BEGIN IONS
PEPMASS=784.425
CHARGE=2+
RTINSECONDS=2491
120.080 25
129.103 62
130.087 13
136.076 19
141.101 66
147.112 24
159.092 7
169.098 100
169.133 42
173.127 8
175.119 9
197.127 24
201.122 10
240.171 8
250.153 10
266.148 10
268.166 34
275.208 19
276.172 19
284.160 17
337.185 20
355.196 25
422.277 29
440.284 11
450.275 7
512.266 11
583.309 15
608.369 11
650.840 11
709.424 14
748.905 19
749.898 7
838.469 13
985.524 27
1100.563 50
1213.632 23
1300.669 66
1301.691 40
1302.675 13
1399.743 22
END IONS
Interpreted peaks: 147.112 [y1], 275.208 [y2], 422.277 [y3], 608.369 [y5], 709.424 [y6], 838.469 [y7], 985.524 [y8], 1100.563 [y9], 1213.632 [y10], 1300.669 [y11], 650.840 [y11²⁺], 1399.743 [y12], 748.905 [y13²⁺], 169.098 [b2], 268.166 [b3], 355.196 [b4], 583.309 [b6], 129.103 [y1-H2O], 130.087 [y1-NH3], 250.153 [b3-H2O], 337.185 [b4-H2O], 450.275 [b5-H2O], 141.101 [a2], 240.171 [a3], 169.133 [int(PV-CO)], 173.127 [int(SL-CO)], 197.127 [int(PV)], 201.122 [int(SL)], 266.148 [int(PVS-H2O)], 276.172 [int(FK)], 284.160 [int(PVS)], 120.080 [imm F]
Call: APVSLDFETSVFKK
Reliability: almost certain, 99%
Lower-ranked matches: n/a
PTMs: none | Theoretical neutral mass: 1566.8294 Da | Intensity explained: 88% | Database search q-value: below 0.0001 | Order not shown by the fragments: S10-V11

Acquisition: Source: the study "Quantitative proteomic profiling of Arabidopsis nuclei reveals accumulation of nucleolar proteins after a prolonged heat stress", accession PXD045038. Sample organism: Arabidopsis thaliana. Sample conditions: strain: Col-0; material: seedling nuclei; time: 15-day-old seedlings; medium: MS medium with 1% sucrose; extract: nuclear protein extract. Enzyme used for proteolysis: trypsin. Instrument of acquisition: Q Exactive Plus.